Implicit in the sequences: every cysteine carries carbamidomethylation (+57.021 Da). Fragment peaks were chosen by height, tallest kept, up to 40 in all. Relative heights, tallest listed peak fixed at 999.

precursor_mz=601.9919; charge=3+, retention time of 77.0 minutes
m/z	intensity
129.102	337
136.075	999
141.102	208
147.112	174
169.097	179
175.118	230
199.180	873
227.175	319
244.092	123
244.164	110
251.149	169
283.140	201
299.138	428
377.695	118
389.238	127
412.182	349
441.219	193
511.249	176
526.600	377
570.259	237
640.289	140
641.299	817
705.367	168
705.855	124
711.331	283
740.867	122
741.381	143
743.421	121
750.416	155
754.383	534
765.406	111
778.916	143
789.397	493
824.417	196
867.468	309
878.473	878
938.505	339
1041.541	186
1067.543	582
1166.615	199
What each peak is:
| m/z | ion |
|---|---|
| 199.180 | a2 |
| 641.299 | y5 |
| 1067.543 | y9 |
| 754.383 | y6 |
| 789.397 | y14 2+ |
| 526.600 | y14 3+ |
| 412.182 | int PANE |
| 938.505 | y8 |
| 227.175 | b2 |
| 867.468 | y7 |
| 570.259 | y4 |
| 175.118 | y1 |
| 141.102 | int PA-CO |
| 283.140 | int PAN |
| 1166.615 | y10 |
| 441.219 | y3 |
| 169.097 | int PA |
| 511.249 | int PANEV |
| 640.289 | int PANEVE |
| 244.092 | int NE |
| 740.867 | y13 2+ |
| 377.695 | y6 2+ |
Match: ILPANEVEALIAEHER
ID confidence: 99%
Modifications: none
Formula: C79H130N22O26
Calculated mass: 1802.9527 Da
Precursor mass error: +0.7 ppm
Intensity explained: 59%
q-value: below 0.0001
Precursor neutral mass: 1802.954 Da
Order not fixed by the main ion series: A4-E6, H14-E15

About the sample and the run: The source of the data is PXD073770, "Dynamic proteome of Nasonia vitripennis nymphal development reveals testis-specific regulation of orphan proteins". Sampled organism(s): Nasonia vitripennis. Proteomic profiling of heads, legs and testes of Nasonia vitripennis males across four successive pupal stages (white, red-eyed white, bicolor, black nymph), with a focus on testis differentiation. Each tissue and stage was sampled as three independent pools of 64 wasps. The proteins underwent trypsin digestion. The spectra were recorded on Q Exactive HF.